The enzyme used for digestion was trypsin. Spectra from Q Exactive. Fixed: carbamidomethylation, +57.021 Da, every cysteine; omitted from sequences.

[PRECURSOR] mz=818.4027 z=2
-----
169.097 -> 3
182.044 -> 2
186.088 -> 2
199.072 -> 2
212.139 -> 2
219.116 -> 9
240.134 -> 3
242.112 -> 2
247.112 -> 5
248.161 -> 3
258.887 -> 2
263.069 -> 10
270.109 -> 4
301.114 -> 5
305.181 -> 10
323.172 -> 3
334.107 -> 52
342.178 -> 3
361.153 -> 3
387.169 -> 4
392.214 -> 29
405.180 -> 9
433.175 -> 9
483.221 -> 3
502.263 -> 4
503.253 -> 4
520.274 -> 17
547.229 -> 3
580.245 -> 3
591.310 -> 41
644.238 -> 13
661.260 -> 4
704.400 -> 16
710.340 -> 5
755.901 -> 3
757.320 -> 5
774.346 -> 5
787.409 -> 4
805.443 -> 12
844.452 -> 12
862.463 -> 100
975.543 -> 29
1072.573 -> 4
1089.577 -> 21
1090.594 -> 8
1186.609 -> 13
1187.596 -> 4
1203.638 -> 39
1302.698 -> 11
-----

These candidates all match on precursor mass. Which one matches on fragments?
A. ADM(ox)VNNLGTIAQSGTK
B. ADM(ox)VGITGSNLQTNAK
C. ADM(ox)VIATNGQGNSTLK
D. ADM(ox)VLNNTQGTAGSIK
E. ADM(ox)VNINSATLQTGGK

Answer: A
Matched b and y ions: 16 for A, 4 for B, 4 for C, 6 for D and 8 for E.

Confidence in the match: 99%
Identified fragments: 862.463 = y9 | 334.107 = b3 | 591.310 = y6 | 1203.638 = y12 | 392.214 = y4 | 975.543 = y10 | 1089.577 = y11 | 520.274 = y5 | 704.400 = y7 | 644.238 = b6-NH3 | 1186.609 = y12-NH3 | 805.443 = y8 | 844.452 = y9-H2O | 1302.698 = y13 | 305.181 = y3 | 263.069 = internal DM(ox) | 405.180 = a4 | 219.116 = internal M(ox)V-CO | 433.175 = b4 | 757.320 = b7-NH3 | 247.112 = internal M(ox)V | 774.346 = b7 | 503.253 = y5-NH3 | 270.109 = b3-CH4SO | 502.263 = y5-H2O | 1072.573 = y11-NH3 | 661.260 = b6 | 342.178 = internal NNL | 483.221 = b5-CH4SO | 361.153 = internal M(ox)VN | 248.161 = y2